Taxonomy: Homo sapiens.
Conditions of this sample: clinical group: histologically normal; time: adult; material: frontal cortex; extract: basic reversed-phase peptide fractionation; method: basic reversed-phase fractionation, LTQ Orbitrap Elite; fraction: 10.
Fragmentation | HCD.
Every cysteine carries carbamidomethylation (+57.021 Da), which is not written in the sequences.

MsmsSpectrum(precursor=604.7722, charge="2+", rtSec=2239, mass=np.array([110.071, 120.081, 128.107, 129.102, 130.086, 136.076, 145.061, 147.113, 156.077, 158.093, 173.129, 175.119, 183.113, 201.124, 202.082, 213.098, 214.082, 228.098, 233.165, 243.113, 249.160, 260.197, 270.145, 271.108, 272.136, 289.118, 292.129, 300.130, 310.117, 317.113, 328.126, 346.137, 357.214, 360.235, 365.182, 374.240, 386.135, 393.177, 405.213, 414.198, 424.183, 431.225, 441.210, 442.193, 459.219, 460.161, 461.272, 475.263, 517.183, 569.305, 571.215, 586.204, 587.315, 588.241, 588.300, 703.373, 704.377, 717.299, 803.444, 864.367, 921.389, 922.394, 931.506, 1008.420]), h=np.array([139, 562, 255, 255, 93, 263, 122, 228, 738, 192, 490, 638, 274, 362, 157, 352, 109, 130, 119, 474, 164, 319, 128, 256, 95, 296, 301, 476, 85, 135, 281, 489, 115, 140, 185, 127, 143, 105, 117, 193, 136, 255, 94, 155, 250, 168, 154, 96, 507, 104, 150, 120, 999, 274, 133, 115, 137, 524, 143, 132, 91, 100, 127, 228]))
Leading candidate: VTSGFISGCSGH 99%
Mods: only the fixed ones
Molecular formula: C50H77N15O18S
Calculated mass: 1207.5292 Da
Mass error: +0.6 ppm
Organism: Homo sapiens
Observed mass: 1207.530 Da
Assignments:
- b(6)-H2O, 587.315
- y(1), 156.077
- immonium F, 120.081
- y(7), 717.299
- y(5), 517.183
- a(2), 173.129
- y(3), 300.130
- b(2), 201.124
- y(2), 213.098
- int(SGF), 292.129
- b(2)-H2O, 183.113
- y(10), 1008.420
- y(4), 460.161
- immonium H, 110.071
- y(8), 864.367
- b(3)-H2O, 270.145
- int(SG), 145.061
- y(6)-H2O, 586.204
- int(SGFI), 405.213
- int(TSGF), 393.177
- y(9)+i, 922.394
- y(9), 921.389